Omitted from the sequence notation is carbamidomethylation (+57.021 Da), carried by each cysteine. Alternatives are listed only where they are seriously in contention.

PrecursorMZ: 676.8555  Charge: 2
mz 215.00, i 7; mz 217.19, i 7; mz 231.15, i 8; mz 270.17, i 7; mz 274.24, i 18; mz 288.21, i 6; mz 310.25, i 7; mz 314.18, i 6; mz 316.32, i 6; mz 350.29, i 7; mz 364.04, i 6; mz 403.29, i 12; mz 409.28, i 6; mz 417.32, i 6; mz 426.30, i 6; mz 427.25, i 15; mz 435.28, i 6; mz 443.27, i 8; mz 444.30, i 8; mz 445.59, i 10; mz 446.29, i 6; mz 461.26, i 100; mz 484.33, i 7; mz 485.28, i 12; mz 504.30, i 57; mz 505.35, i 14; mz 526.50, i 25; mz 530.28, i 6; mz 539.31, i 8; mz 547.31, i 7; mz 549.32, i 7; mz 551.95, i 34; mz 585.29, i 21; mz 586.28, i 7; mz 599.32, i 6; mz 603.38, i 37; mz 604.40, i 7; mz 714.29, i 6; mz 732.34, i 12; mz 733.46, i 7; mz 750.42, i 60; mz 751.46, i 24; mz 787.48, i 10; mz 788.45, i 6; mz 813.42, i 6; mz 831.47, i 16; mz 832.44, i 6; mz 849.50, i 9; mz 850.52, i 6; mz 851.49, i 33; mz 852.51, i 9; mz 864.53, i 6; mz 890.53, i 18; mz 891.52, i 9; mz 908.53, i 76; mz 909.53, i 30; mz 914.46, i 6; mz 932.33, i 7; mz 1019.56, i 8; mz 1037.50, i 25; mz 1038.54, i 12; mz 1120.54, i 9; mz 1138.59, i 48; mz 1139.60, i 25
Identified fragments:
274.24,y2
403.29,y3
504.30,y4
750.42,y6
851.49,y7
426.30,y7 2+
908.53,y8
1037.50,y9
1138.59,y10
316.32,b3
849.50,b8
890.53,y8-H2O
1019.56,y9-H2O
1120.54,y10-H2O
427.25,b4-H2O
484.33,b5-H2O
485.28,b5-NH3
585.29,b6-H2O
732.34,b7-H2O
831.47,b8-H2O
288.21,a3
417.32,a4
603.38,y5 or b6
505.35,y4 13C
751.46,y6 13C
832.44,b8-H2O 13C
850.52,b8 13C
852.51,y7 13C
909.53,y8 13C
1038.54,y9 13C
1139.60,y10 13C
Likeliest peptide: TLTEGTFVTEVR, probability 99%
Theoretical neutral mass: 1351.6983 Da
Mass error: -1.4 ppm
Matched intensity: 64%
Bond coverage: 8 of 11
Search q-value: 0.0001
Taxon: Bdellovibrio bacteriovorus
Neutral mass: 1351.696 Da
Residues the ladder does not order: T1-L2, F7-V8, V11-R12

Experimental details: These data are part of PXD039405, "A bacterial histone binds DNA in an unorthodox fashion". The sample: organism: Bdellovibrio bacteriovorus; material: cells; extract: sucrose gradient top fraction (soluble cytosolic proteins); method: LTQ Orbitrap Velos, CID, 120 min stepped gradient. Protein cleavage by trypsin. Tandem mass spectra were obtained by CID. MS2 resolution: low (0.5 m/z tolerance).